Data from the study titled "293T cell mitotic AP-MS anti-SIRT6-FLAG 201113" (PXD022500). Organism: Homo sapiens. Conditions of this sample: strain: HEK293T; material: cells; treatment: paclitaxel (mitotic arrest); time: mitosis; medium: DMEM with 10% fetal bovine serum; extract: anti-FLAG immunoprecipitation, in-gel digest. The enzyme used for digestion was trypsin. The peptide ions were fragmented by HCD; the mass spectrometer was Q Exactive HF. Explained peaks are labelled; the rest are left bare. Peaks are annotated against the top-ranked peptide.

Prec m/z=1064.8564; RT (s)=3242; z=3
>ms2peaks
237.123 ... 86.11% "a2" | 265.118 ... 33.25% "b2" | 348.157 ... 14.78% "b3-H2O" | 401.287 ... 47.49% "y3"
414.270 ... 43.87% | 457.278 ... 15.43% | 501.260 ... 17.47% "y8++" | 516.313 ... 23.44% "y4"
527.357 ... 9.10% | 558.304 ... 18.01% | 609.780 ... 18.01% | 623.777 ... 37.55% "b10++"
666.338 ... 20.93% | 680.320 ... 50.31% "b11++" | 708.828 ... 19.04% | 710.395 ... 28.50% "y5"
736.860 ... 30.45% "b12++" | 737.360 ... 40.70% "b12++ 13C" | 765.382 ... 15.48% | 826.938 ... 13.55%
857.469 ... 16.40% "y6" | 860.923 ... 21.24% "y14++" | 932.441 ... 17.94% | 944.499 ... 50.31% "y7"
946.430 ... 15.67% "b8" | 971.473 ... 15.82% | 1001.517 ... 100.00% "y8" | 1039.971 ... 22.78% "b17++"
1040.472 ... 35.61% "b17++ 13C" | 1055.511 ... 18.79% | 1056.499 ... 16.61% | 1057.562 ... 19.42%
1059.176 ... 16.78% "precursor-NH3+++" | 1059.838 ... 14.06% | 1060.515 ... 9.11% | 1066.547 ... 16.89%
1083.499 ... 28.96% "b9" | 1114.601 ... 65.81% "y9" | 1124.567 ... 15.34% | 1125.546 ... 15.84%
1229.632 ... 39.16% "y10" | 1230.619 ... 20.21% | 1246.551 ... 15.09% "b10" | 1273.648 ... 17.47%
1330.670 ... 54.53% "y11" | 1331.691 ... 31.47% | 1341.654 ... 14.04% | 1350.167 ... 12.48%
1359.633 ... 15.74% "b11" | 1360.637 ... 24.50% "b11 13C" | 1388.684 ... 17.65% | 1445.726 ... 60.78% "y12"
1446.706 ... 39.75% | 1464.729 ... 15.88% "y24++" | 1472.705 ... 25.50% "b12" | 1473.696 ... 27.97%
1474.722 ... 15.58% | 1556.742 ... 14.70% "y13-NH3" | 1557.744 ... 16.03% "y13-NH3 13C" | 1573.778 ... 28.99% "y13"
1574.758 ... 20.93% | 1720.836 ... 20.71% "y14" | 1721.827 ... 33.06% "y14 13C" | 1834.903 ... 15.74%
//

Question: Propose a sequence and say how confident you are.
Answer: TYTETVNHHYLLFQDTDLGSFH(+57.02)DLLR
Match confidence: 90%

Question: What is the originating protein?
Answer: General transcription factor 3C polypeptide 2 (GTF3C2, Q8WUA4), residues 786 to 811.

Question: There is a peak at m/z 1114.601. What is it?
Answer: The peak at m/z 1114.601 belongs to y9, i.e. the last 9 residues (LGSFHDLLR), charge 1+.

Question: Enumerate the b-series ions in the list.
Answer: b2, b8, b9, b10, b11, b12 and b17.